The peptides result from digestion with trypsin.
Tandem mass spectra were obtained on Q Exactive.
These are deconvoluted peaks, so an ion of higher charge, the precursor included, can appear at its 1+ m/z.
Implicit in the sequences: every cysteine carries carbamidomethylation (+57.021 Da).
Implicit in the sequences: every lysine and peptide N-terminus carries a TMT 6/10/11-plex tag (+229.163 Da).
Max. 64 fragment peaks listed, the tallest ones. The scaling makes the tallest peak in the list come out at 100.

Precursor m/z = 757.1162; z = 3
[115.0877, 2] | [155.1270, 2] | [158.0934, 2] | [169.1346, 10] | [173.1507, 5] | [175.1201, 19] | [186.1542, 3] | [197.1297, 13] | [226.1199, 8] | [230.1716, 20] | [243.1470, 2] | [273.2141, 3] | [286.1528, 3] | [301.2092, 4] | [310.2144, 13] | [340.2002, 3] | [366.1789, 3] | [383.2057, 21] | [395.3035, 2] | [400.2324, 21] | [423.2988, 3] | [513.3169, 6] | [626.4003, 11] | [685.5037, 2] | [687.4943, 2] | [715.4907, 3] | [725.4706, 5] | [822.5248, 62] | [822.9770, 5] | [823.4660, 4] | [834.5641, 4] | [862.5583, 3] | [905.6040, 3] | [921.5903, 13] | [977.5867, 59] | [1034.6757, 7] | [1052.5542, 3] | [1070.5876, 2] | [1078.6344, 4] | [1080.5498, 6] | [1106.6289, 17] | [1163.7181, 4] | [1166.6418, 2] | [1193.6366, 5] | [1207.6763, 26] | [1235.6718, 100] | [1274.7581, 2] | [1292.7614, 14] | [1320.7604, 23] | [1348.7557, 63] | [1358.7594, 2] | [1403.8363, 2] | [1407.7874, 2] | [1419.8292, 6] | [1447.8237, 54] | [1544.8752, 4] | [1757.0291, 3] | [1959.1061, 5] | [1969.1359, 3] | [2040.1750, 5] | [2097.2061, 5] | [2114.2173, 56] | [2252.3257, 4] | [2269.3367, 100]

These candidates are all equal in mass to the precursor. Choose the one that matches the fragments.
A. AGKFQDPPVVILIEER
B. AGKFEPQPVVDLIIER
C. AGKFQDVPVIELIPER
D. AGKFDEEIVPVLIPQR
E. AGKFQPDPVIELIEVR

D, peptide AGKFDEEIVPVLIPQR.

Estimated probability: 0.99
Ion assignments: 158.09: y1-NH3 | 169.13: internal VP-CO | 175.12: y1 | 197.13: internal VP | 226.12: internal PQ | 230.17: whole tag | 273.21: a1 | 286.15: y2-NH3 | 301.21: b1 | 310.21: internal IVP | 383.21: y3-NH3 | 400.23: y3 | 423.30: internal PVLI | 513.32: y4 | 626.40: y5 | 687.49: a3 | 715.49: b3 | 725.47: y6 | 822.52: y7 | 834.56: a4 | 862.56: b4 | 921.59: y8 | 977.59: b5 | 1034.68: y9 | 1078.63: a6 | 1106.63: b6 | 1163.72: y10 | 1207.68: a7 | 1235.67: b7 | 1274.76: y11-H2O | 1292.76: y11 | 1320.76: a8 | 1348.76: b8 | 1407.79: y12 | 1419.83: a9 | 1447.82: b9 | 1544.88: b10 | 1757.03: b12 | 1969.14: y15 | 2269.34: precursor